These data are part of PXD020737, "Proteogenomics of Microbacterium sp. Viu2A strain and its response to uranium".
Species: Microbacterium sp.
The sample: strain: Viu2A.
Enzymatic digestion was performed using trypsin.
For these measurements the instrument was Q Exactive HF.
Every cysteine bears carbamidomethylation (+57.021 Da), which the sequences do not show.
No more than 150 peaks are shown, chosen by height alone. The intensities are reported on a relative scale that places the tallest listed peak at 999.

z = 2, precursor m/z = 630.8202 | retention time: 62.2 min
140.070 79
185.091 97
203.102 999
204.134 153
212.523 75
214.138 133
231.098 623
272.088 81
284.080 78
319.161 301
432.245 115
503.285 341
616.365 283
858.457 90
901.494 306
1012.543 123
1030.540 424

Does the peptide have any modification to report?
No, there is none to report.

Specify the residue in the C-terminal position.
Residue: lysine (K).

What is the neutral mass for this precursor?
From (m/z − 1.00728) × 2 we get 1259.626 Da.

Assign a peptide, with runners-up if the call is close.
{"TEEGDIIALDGK": "99%"}

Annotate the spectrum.
203.102,a2+
231.098,b2+
1030.540,y10+
503.285,y5+
901.494,y9+
319.161,y3+
616.365,y6+
204.134,y2+
432.245,y4+

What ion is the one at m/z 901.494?
The identity of the m/z 901.494 peak is y9+: the last 9 residues (GDIIALDGK), charge 1+.